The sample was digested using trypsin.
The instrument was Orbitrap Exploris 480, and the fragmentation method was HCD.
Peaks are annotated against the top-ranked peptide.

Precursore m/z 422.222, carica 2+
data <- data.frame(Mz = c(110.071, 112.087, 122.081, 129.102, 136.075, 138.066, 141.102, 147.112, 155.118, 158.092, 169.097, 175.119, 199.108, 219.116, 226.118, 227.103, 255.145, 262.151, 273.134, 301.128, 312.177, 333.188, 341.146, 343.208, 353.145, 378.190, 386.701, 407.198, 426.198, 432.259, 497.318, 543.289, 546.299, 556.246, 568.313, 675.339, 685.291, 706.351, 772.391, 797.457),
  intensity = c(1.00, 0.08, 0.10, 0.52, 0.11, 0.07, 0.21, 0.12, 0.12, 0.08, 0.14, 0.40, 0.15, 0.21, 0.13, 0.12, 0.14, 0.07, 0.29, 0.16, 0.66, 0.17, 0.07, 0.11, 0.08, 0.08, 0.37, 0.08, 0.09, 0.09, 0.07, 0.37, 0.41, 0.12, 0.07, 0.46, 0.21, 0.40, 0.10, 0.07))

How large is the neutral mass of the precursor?
The neutral mass is 842.429 Da, from (m/z − 1.00728) × 2.

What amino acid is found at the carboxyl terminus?
R, that is, arginine.

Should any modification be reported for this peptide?
No reportable modification.

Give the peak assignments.
175.119 y1 | 262.151 y2 | 333.188 y3 | 432.259 y4 | 546.299 y5 | 675.339 y6 | 772.391 y7 | 386.701 y7^2 | 169.097 b2 | 158.092 y1-NH3 | 378.190 y7-NH3^2 | 141.102 a2 | 341.146 internal PEN | 112.087 immonium R-NH3

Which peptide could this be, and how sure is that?
APENVASR, probability 90%

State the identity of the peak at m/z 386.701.
mz=386.701; ion=y7^2; description=the last 7 residues (PENVASR), charge 2+

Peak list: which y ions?
y1, y2, y3, y4, y5, y6 and y7.